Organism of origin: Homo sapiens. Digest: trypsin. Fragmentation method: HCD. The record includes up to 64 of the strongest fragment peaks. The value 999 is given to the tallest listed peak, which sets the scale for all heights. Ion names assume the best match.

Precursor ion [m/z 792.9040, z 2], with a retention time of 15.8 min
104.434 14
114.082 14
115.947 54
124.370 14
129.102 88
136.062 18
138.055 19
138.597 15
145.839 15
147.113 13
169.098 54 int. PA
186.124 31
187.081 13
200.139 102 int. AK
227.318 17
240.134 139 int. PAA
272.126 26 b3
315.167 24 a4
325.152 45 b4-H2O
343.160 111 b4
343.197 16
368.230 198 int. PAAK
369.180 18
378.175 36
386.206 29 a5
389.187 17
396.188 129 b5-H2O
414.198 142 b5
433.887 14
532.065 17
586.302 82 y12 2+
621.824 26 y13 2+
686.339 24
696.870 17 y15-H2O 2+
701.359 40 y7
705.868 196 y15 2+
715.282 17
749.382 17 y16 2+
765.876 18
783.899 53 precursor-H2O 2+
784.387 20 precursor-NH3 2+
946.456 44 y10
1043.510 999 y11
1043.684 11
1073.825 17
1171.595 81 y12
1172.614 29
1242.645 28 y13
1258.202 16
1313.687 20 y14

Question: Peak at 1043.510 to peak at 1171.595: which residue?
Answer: Observed 128.085, residue mass 128.095, matched to lysine (K).

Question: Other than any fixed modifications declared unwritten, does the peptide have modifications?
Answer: No, there is none to report.

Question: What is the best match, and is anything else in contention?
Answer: {"SSPAAKPGSTPSRPSSA": "very strong"}

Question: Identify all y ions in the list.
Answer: y7, y10, y11, y12, y13, y14, y15 and y16.

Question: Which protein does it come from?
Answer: Microtubule-associated protein RP/EB family member 2 (MAPRE2, Q15555), residues 208 to 224.

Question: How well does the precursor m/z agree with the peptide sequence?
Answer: Theoretical m/z = 792.9025, thus error = +2.0 ppm.